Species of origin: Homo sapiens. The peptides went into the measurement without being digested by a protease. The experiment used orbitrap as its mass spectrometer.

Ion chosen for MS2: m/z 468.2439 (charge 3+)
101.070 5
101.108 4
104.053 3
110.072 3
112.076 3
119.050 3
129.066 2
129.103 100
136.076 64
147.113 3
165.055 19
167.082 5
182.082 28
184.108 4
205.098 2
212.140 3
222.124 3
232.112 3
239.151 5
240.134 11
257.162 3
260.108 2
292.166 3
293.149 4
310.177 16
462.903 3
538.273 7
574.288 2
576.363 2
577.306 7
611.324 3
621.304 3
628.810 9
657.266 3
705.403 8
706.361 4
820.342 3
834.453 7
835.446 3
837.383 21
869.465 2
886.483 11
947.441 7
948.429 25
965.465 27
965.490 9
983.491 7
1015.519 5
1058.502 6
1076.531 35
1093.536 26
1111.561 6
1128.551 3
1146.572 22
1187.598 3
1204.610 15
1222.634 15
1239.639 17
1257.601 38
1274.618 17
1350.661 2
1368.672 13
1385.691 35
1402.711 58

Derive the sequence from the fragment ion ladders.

Taking the precursor at m/z 468.2439 with its charge of 3+, we get a neutral mass of 1401.710 Da.

From a start of water plus a proton (19.018), the y ions read from the C-terminal end:
y1 182.082: +163.064 = Y
y2 310.177: +128.095 = K
y? 886.483: +576.306 = residues left unassigned
y? 1015.519: +129.036 = E
y? 1146.572: +131.053 = M
y? 1274.618: +128.046 = Q
Taking the last y ion from MH+ leaves 128.10 = K

Stepping through the b ions from the N-terminus, beginning from a proton (1.007):
b2 257.162: +256.155 = a gap (could be K + Q, in either order)
b? 965.465: +708.303 = residues left unassigned
From the end of the b ladder to the whole peptide (MH+, less water): 419.24 = residues left unassigned

Across the two ladders, b 965.465 to the complement of y 886.483: 448.22 = residues left unassigned
Across the two ladders, b 965.465 to the complement of y 310.177: 128.08 = K

Partial sequence: KQME[gap 448.22]KKY.

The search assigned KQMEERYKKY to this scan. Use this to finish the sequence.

ERY weighs 448.207, for the gap of 448.22.
Peptide mass: 1401.707 Da (calculated).

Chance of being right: 0.99
Annotated peaks: 182.082 y1 | 310.177 y2 | 886.483 y6 | 1015.519 y7 | 1146.572 y8 | 1274.618 y9 | 257.162 b2 | 965.465 b7 | 1093.536 b8 | 611.324 b9^2 | 292.166 y2-H2O | 293.149 y2-NH3 | 869.465 y6-NH3 | 1128.551 y8-H2O | 1257.601 y9-NH3 | 628.810 y9-H2O^2 | 239.151 b2-H2O | 240.134 b2-NH3 | 947.441 b7-H2O | 948.429 b7-NH3 | 1076.531 b8-NH3 | 538.273 b8-H2O^2 | 1204.610 b9-NH3 | 101.108 a1 | 1402.711 precursor | 232.112 internal QM-CO | 260.108 internal QM | 576.363 internal RYKK | 101.070 imm. Q | 104.053 imm. M | 136.076 imm. Y